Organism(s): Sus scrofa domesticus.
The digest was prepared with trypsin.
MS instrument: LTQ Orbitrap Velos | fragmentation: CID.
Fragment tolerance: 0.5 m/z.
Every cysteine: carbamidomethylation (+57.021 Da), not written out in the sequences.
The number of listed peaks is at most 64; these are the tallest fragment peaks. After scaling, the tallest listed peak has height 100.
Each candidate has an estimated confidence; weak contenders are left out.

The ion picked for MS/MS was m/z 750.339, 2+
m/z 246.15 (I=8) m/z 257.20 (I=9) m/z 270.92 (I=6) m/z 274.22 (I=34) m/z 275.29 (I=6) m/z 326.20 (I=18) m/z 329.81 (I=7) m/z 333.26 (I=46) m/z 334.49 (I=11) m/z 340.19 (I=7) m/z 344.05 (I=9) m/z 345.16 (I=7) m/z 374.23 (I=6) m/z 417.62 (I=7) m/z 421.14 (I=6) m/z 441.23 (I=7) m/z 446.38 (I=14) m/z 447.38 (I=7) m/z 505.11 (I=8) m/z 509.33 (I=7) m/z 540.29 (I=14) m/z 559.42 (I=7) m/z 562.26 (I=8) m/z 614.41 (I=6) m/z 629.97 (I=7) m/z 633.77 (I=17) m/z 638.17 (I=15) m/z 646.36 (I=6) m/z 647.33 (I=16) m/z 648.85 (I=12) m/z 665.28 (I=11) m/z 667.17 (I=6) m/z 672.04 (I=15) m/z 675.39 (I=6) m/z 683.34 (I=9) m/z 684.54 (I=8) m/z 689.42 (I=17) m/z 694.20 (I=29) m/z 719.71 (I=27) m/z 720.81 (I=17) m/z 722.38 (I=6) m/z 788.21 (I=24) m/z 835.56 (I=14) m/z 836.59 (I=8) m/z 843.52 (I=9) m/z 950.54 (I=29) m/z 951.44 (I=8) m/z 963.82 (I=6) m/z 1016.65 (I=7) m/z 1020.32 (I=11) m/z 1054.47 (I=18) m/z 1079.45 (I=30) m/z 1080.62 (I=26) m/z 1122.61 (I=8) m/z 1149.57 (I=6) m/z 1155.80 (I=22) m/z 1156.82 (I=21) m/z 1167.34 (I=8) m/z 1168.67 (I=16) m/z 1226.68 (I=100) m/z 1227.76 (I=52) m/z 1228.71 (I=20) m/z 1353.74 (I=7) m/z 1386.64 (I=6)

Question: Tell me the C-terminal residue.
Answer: That is lysine (K).

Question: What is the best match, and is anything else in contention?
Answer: {"ICFEDEM(ox)LIGEK": "99%"}

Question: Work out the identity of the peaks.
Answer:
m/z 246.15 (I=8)[a2] m/z 257.20 (I=9)[b2-NH3] m/z 270.92 (I=6)[none] m/z 274.22 (I=34)[b2] m/z 275.29 (I=6)[none] m/z 326.20 (I=18)[none] m/z 329.81 (I=7)[none] m/z 333.26 (I=46)[y3] m/z 334.49 (I=11)[none] m/z 340.19 (I=7)[none] m/z 344.05 (I=9)[none] m/z 345.16 (I=7)[none] m/z 374.23 (I=6)[none] m/z 417.62 (I=7)[none] m/z 421.14 (I=6)[b3] m/z 441.23 (I=7)[none] m/z 446.38 (I=14)[y4] m/z 447.38 (I=7)[none] m/z 505.11 (I=8)[none] m/z 509.33 (I=7)[none] m/z 540.29 (I=14)[y9²⁺] m/z 559.42 (I=7)[y5] m/z 562.26 (I=8)[none] m/z 614.41 (I=6)[none] m/z 629.97 (I=7)[none] m/z 633.77 (I=17)[none] m/z 638.17 (I=15)[none] m/z 646.36 (I=6)[none] m/z 647.33 (I=16)[b5-H2O] m/z 648.85 (I=12)[none] m/z 665.28 (I=11)[b5] m/z 667.17 (I=6)[none] m/z 672.04 (I=15)[none] m/z 675.39 (I=6)[none] m/z 683.34 (I=9)[none] m/z 684.54 (I=8)[none] m/z 689.42 (I=17)[y6-NH3] m/z 694.20 (I=29)[y11²⁺] m/z 719.71 (I=27)[none] m/z 720.81 (I=17)[none] m/z 722.38 (I=6)[none] m/z 788.21 (I=24)[none] m/z 835.56 (I=14)[y7] m/z 836.59 (I=8)[y7+i] m/z 843.52 (I=9)[none] m/z 950.54 (I=29)[y8] m/z 951.44 (I=8)[y8+i] m/z 963.82 (I=6)[none] m/z 1016.65 (I=7)[none] m/z 1020.32 (I=11)[none] m/z 1054.47 (I=18)[b8] m/z 1079.45 (I=30)[y9] m/z 1080.62 (I=26)[none] m/z 1122.61 (I=8)[none] m/z 1149.57 (I=6)[b9-H2O] m/z 1155.80 (I=22)[none] m/z 1156.82 (I=21)[none] m/z 1167.34 (I=8)[none] m/z 1168.67 (I=16)[none] m/z 1226.68 (I=100)[y10] m/z 1227.76 (I=52)[y10+i] m/z 1228.71 (I=20)[none] m/z 1353.74 (I=7)[b11] m/z 1386.64 (I=6)[y11]